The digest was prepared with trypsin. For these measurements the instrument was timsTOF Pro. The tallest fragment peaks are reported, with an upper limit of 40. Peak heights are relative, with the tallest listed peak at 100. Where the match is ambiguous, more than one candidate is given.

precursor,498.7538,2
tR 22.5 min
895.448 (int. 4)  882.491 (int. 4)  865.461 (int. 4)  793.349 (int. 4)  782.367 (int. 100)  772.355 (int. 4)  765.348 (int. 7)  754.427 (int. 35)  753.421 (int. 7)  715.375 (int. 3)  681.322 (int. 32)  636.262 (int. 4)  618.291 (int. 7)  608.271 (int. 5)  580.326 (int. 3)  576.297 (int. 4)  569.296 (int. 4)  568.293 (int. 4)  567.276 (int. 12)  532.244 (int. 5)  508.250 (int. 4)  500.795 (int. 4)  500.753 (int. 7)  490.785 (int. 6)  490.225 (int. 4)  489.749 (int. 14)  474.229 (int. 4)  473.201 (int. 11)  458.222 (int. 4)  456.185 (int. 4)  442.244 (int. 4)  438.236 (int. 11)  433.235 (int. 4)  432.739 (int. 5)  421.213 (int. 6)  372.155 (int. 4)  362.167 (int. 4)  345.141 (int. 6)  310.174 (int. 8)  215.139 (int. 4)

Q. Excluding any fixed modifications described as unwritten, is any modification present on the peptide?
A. No, there is none to report.

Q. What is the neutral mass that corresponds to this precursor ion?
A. Multiplying (m/z − 1.00728) by 2 gives a neutral mass of 995.493 Da.

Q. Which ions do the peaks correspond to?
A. 310.174 -> y(2), 438.236 -> y(3), 567.276 -> y(4), 681.322 -> y(5), 782.367 -> y(6), 895.448 -> y(7), 215.139 -> b(2), 421.213 -> y(3)-NH3, 765.348 -> y(6)-NH3, 489.749 -> parent-H2O(2+), 345.141 -> internal TNE, 458.222 -> internal LTNE, 473.201 -> internal TNEQ

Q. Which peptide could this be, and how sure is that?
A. TLTNEQYK, probability 99%

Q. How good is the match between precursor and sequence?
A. Computed m/z 498.7535, giving +0.7 ppm error.

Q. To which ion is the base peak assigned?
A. The identity of the m/z 782.367 peak is y(6): the last 6 residues (TNEQYK), charge 1+.

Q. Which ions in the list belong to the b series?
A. b2.